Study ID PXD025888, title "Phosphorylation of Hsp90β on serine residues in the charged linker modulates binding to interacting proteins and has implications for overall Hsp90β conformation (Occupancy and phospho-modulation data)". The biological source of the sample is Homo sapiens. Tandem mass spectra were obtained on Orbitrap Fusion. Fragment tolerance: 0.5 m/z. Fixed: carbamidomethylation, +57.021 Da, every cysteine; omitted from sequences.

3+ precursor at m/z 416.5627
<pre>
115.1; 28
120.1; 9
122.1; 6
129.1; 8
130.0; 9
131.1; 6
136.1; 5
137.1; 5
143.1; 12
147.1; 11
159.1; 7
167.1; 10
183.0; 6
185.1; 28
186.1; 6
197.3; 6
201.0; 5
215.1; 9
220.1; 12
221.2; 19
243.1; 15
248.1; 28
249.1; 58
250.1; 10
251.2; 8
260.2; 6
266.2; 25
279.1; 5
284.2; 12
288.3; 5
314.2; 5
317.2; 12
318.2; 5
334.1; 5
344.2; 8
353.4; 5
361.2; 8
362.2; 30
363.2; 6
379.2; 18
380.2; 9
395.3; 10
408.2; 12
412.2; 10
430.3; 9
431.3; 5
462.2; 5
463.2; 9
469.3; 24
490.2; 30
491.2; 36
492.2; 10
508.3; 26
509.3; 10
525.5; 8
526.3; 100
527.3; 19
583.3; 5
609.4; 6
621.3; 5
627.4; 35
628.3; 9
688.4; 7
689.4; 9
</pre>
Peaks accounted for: {"y5": 526.3, "b2-NH3": 249.1, "b4-NH3": 491.2, "y6": 627.4, "b4-H2O": 490.2, "y1": 185.1, "b2-H2O": 248.1, "b4": 508.3, "b2": 266.2, "y4": 469.3, "y5 M+1": 527.3, "b3": 379.2, "y2": 284.2, "b4-NH3 M+1": 492.2, "y3": 412.2, "y3-NH3": 395.3, "b4 M+1": 509.3, "y6 M+1": 628.3, "b3-H2O": 361.2, "y6-H2O": 609.4, "y6²⁺": 314.2, "b5": 621.3}
Leading candidate: QHLEITGGQVR(+10), probability 0.99
PTMs: a heavy SILAC label on R11; Elemental formula: C46[13C]6H88N14[15N]4O17; Intensity explained: 58%; Protein: Glutamine--tRNA ligase (QARS1, P47897); Position in protein: 255-265; Residues the ladder does not order: Q1-H2